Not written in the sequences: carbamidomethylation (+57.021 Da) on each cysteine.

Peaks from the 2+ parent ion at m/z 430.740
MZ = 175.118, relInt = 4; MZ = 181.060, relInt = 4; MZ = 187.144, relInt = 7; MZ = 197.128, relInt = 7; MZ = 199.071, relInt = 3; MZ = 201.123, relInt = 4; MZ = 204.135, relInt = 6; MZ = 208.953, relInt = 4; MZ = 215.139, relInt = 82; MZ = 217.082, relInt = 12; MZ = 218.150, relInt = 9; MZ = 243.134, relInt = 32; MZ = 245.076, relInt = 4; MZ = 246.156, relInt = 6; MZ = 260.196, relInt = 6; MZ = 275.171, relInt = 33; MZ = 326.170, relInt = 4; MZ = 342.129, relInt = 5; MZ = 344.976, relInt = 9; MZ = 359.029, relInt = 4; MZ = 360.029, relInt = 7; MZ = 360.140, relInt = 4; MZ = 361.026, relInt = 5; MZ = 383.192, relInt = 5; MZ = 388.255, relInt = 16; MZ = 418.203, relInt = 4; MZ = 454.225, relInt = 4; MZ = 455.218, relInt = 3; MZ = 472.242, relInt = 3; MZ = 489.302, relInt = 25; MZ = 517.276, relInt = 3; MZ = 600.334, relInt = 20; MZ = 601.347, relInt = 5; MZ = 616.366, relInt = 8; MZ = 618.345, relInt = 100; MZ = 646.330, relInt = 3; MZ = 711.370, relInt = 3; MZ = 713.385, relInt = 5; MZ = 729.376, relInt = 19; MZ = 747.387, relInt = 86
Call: LEETLGAK [secure]
Chemical formula: C37H65N9O14; Calculated monoisotopic mass: 859.4651 Da; Bond coverage: 6 of 7; Taxon: Aquifex aeolicus; Observed mass: 859.465 Da; Cleavage: one end was not made by the enzyme; Order not fixed by the main ion series: A7-K8
Peaks accounted for: 218.15 -> y2; 275.17 -> y3; 388.26 -> y4; 489.30 -> y5; 618.35 -> y6; 747.39 -> y7; 243.13 -> b2; 201.12 -> y2-NH3; 600.33 -> y6-H2O; 729.38 -> y7-H2O; 455.22 -> b4-H2O; 215.14 -> a2; 342.13 -> int. EET-H2O; 360.14 -> int. EET

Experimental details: The sample was taken from Aquifex aeolicus. Sample details: strain: VF5; material: cells; medium: SME mineral medium with thiosulfate under H2/CO2; time: late exponential phase; extract: total protein extract (5% SDS), S-Trap digestion. Proteins were cut into peptides with trypsin. Fragment spectra were generated by HCD and measured on Q Exactive.